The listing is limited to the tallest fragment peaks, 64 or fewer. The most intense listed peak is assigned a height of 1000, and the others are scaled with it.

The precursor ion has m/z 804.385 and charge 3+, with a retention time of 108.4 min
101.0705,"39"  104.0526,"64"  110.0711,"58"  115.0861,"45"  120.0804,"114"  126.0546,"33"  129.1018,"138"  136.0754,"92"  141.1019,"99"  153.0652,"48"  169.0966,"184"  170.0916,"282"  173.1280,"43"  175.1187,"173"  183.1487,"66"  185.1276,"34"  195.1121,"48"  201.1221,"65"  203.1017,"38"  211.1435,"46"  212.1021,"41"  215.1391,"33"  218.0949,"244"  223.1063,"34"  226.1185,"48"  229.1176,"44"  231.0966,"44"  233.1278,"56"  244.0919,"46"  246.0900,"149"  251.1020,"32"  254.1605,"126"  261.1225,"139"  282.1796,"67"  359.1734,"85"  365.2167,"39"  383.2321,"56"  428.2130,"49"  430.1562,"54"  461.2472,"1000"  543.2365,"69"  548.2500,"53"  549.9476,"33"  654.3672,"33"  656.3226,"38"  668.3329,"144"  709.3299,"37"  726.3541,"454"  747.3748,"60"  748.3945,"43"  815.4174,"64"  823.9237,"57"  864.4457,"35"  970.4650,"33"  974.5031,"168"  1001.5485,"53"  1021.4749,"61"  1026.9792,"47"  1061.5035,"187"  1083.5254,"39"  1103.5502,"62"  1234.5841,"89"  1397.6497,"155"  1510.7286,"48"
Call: NMIDAGDALIYMEPEKQVMSR, probability 90%
Theoretical neutral mass: 2410.1331 Da
Bond coverage: 8 of 20
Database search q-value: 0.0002
Protein match: Leucine--tRNA ligase, cytoplasmic (Lars1, Q8BMJ2)
Protein's organism: Mus musculus
Precursor neutral mass: 2410.133 Da
Fragment assignments: 218.0949 a2+, 175.1187 y1+, 974.5031 y8+, 1397.6497 y11+, 246.0900 b2+, 136.0754 Y immonium, 1234.5841 y10+, 359.1734 b3+, 104.0526 M immonium, 1103.5502 y9+, 1510.7286 y12+, 1026.9792 y18++, 244.0919 int DAG, 101.0705 Q immonium, 1083.5254 y19++

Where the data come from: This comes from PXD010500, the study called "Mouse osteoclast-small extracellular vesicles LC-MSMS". The sample was prepared from Mus musculus. Proteomic profiling of small extracellular vesicles secreted by maturing osteoclasts differentiated from the mouse RAW264.7 cell line with RANKL and M-CSF. A single run of the vesicle fraction was analyzed to catalogue vesicle proteins. The peptides result from digestion with trypsin. The measurements were made on Q Exactive.